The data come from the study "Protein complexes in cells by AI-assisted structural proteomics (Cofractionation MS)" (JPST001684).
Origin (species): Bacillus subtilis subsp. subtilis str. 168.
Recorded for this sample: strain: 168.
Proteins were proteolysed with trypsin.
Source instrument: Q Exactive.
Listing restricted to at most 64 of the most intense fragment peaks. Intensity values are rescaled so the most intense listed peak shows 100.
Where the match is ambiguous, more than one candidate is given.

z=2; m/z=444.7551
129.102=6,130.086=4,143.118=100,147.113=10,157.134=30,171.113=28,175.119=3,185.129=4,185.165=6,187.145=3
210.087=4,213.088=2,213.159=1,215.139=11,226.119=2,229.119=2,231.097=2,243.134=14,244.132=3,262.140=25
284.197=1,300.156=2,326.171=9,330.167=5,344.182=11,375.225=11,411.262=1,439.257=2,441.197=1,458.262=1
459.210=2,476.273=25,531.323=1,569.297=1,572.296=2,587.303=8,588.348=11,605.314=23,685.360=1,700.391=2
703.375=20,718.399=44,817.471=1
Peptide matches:
1) AVIETLDK | 0.99
Modifications: none; Elemental formula: C39H69N9O14; Monoisotopic mass: 887.4964 Da; Mass error: -0.8 ppm; Intensity explained: 81%; Protein: Cysteine desulfurase SufS (sufS, O32164); Protein positions: 36-43; Taxon: Bacillus subtilis; Neutral mass: 887.496 Da; Order not shown by the fragments: none
Labelled peaks: 143.118 a2 | 718.399 y6 | 171.113 b2 | 476.273 y4 | 262.140 y2 | 605.314 y5 | 243.134 internal-IE | 344.182 internal-IET | 215.139 internal-TL | 375.225 y3 | 147.113 y1 | 326.171 internal-IET-H2O | 587.303 y5-H2O | 129.102 y1-H2O | 185.165 internal-VI-CO | 330.167 internal-TLD | 130.086 y1-NH3 | 187.145 internal-TL-CO | 244.132 y2-H2O | 700.391 y6-H2O | 213.088 internal-ET-H2O | 229.119 internal-LD | 231.097 internal-ET | 459.210 internal-ETLD | 284.197 b3 | 817.471 y7 | 458.262 y4-H2O | 213.159 internal-VI